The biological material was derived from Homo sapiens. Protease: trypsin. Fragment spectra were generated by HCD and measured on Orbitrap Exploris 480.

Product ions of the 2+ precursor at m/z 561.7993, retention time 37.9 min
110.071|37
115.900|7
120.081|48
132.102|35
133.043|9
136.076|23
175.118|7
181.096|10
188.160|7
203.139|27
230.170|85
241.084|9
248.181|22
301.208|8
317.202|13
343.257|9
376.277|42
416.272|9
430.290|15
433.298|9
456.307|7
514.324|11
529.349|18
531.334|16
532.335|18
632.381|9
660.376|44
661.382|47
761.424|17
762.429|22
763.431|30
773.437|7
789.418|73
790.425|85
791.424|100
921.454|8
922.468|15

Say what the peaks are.
132.102 is y1; 203.139 is y2; 317.202 is b1; 430.290 is b2; 531.334 is b3; 660.376 is b4; 789.418 is b5; 632.381 is a4; 761.424 is a5; 230.170 is cleaved tag

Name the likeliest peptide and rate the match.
{"[TMT6plex]-SLTEEMAL": "99%"}

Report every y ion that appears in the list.
y1 and y2.

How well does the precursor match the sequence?
The calculated m/z comes out at 561.7993, for an error of -0.1 ppm.

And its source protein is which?
Dickkopf-related protein 3 (DKK3, Q9UBP4), residues 327 to 334.